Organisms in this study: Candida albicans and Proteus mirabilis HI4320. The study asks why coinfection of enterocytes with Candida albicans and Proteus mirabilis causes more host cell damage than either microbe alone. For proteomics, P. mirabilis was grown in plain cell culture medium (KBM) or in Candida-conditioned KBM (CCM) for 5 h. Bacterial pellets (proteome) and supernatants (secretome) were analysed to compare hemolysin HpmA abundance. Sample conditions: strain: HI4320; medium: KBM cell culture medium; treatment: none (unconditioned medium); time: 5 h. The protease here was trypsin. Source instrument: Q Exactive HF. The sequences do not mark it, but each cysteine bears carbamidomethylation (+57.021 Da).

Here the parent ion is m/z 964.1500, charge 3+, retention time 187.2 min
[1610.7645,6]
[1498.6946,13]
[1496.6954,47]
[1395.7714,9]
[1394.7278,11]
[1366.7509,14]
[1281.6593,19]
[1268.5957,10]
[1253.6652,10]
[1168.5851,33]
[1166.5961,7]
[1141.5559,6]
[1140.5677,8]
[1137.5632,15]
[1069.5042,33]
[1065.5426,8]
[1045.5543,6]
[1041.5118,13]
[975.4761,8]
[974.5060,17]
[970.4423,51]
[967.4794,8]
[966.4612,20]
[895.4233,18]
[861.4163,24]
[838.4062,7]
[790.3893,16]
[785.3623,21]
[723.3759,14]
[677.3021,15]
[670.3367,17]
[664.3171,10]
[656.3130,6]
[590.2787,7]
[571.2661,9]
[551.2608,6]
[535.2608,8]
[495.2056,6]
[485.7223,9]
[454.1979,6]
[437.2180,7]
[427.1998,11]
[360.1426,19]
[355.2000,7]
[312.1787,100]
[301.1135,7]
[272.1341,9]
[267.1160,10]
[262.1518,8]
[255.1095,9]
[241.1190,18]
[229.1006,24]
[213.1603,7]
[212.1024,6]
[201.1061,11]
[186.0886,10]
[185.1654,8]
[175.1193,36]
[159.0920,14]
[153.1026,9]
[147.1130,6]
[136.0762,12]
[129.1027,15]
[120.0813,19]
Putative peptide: DRPMAVDGQVVILPMMYLALSYDHR (almost certain, 99%)
Mods: none
Chemical formula: C128H204N34O36S3
Mass error: -2.0 ppm
Matched intensity: 69%
Protein: Dihydrolipoyllysine-residue succinyltransferase component of 2-oxoglutarate dehydrogenase complex (sucB, B4ESR0)
Residues: 350-374
Measured neutral mass: 2889.428 Da
Residues the ladder does not order: D1-R2, P3-A5, G8-Q9, P14-M15
Peak identities:
[1610.7645,6] ?
[1498.6946,13] ?
[1496.6954,47] y12
[1395.7714,9] ?
[1394.7278,11] b13
[1366.7509,14] a13
[1281.6593,19] b12
[1268.5957,10] y10
[1253.6652,10] a12
[1168.5851,33] b11
[1166.5961,7] ?
[1141.5559,6] ?
[1140.5677,8] ?
[1137.5632,15] y9
[1069.5042,33] b10
[1065.5426,8] ?
[1045.5543,6] ?
[1041.5118,13] a10
[975.4761,8] ?
[974.5060,17] y8
[970.4423,51] b9
[967.4794,8] ?
[966.4612,20] ?
[895.4233,18] ?
[861.4163,24] y7
[838.4062,7] ?
[790.3893,16] y6
[785.3623,21] b7
[723.3759,14] ?
[677.3021,15] y5
[670.3367,17] b6
[664.3171,10] ?
[656.3130,6] ?
[590.2787,7] y4
[571.2661,9] b5
[551.2608,6] ?
[535.2608,8] b10²⁺
[495.2056,6] ?
[485.7223,9] b9²⁺
[454.1979,6] ?
[437.2180,7] ?
[427.1998,11] y3
[360.1426,19] internal-PMM
[355.2000,7] ?
[312.1787,100] y2
[301.1135,7] internal-DGQ
[272.1341,9] b2
[267.1160,10] ?
[262.1518,8] ?
[255.1095,9] b2-NH3
[241.1190,18] ?
[229.1006,24] internal-PM
[213.1603,7] internal-VI
[212.1024,6] ?
[201.1061,11] internal-PM-CO
[186.0886,10] internal-GQ
[185.1654,8] internal-VI-CO
[175.1193,36] y1
[159.0920,14] ?
[153.1026,9] ?
[147.1130,6] ?
[136.0762,12] immonium Y
[129.1027,15] ?
[120.0813,19] ?